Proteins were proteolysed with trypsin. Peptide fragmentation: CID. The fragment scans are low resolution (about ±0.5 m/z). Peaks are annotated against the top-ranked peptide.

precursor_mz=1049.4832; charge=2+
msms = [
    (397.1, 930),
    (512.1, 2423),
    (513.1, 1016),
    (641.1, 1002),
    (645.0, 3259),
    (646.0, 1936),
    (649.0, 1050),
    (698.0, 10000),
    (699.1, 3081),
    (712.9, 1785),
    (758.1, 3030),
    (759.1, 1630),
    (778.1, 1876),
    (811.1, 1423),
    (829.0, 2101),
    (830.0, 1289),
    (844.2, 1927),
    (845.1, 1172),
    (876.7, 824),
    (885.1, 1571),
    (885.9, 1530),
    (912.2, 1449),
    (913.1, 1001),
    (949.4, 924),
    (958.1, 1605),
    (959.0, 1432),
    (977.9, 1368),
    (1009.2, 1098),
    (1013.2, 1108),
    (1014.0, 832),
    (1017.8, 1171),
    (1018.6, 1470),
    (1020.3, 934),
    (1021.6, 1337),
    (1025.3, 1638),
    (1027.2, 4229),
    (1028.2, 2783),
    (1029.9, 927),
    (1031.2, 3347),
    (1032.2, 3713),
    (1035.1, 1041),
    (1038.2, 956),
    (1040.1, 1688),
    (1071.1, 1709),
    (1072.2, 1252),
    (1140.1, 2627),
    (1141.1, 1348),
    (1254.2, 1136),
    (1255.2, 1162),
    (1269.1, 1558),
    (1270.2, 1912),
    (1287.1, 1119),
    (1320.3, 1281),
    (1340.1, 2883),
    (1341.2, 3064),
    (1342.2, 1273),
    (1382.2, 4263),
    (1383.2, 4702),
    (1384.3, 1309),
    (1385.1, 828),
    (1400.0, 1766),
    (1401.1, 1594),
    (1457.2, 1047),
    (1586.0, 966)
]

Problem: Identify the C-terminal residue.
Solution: It is lysine (K).

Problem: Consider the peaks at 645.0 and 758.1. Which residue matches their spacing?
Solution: The gap is 113.1, which matches leucine or isoleucine (L/I), residue mass 113.1.

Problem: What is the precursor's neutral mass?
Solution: 2096.952 Da; that is (m/z − 1.00728) times 2.

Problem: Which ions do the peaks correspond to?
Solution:
397.1: y3 +SYK
512.1: y4 +D
641.1: y5 +E
698.0: y6 +G
912.2: y8 +TL
1027.2: y9 +D
1140.1: y10 +L
1340.1: y12 +AE
645.0: b6
758.1: b7 +I
829.0: b8 +A
958.1: b9 +E
1071.1: b10 +L
1287.1: b12 +DT
1009.2: y9-H2O
1270.2: b12-NH3
811.1: y7 or b8-H2O
1040.1: prec-H2O++
513.1: y4 iso1
699.1: y6 iso1
759.1: b7 iso1
830.0: b8 iso1
913.1: y8 iso1
1028.2: y9 iso1
1072.2: b10 iso1
1141.1: y10 iso1

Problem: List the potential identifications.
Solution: (pyro)-QAFDEAIAELDTLGEDSYK, 99%

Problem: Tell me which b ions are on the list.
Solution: b6, b7, b8, b9, b10 and b12.

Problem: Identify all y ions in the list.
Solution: y3, y4, y5, y6, y8, y9, y10 and y12.